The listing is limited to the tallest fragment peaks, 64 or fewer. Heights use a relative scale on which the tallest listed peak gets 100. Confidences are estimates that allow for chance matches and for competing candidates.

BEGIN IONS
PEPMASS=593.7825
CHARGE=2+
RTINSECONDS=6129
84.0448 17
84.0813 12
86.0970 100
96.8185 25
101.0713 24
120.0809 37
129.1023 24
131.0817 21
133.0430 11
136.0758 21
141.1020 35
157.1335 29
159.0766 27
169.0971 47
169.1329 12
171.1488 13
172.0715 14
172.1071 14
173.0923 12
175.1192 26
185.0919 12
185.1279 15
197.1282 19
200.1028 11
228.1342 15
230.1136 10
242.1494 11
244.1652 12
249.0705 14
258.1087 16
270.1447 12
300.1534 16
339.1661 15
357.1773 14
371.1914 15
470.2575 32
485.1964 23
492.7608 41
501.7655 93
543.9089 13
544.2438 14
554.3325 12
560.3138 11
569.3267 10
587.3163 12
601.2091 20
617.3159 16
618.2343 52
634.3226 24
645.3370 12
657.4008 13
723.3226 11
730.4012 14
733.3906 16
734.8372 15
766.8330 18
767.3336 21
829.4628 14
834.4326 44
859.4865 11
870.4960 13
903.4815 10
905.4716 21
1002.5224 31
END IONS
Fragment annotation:
249.0705  y2
618.2343  y6
228.1342  b3
470.2575  b5
569.3267  b6
601.2091  y6-NH3
129.1023  a2
84.0448  imm E-H2O
86.0970  imm L/I
Best hit: VGALEVPASNDD
Assignment confidence: 90%
Monoisotopic mass: 1185.5513 Da
Intensity explained: 21%
Cleavages seen: 4 of 11
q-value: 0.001

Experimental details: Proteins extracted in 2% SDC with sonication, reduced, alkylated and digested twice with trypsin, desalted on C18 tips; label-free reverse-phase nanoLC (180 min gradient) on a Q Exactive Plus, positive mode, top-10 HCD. Conditions of this sample: organism: Synechococcus; treatment: uninfected. Proteins were digested with trypsin. Fragmentation technique: HCD.